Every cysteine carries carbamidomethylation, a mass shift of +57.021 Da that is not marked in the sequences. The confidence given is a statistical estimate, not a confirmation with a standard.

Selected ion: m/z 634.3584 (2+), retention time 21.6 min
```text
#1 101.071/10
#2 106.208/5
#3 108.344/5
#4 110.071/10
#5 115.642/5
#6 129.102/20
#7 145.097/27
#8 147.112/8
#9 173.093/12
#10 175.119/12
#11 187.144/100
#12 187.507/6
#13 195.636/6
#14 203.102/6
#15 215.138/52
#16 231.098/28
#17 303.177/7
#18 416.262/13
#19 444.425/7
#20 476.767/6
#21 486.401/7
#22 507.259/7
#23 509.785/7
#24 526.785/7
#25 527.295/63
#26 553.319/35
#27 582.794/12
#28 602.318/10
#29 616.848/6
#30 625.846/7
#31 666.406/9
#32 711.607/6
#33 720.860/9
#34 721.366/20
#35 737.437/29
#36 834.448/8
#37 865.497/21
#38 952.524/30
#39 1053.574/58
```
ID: TLTSQALHIQR
How sure: 99%
Other possibilities: none found
Formula: C54H94N18O17
Cleavages seen: 9 of 10
Protein: Sphingosine kinase 2 (SPHK2, Q9NRA0)
Location: 68-78
Assigned peaks: immonium Q at 101.07 | immonium H at 110.07 | y1 at 175.12 | a2 at 187.14 | b2 at 215.14 | y2 at 303.18 | y3 at 416.26 | y8++ at 476.77 | y9++ at 527.30 | y4 at 553.32 | b6 at 602.32 | precursor-NH3++ at 625.85 | y5 at 666.41 | y6 at 737.44 | b8-H2O at 834.45 | y7 at 865.50 | y8 at 952.52 | y9 at 1053.57

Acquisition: Origin (species): Homo sapiens. Recorded for this sample: run type: fraction series; strain: Hep3B; material: cells; health: hepatocellular carcinoma; method: Q Exactive, data-dependent LC-MS/MS; fraction: fraction 7. The technique used to fragment the peptides was HCD.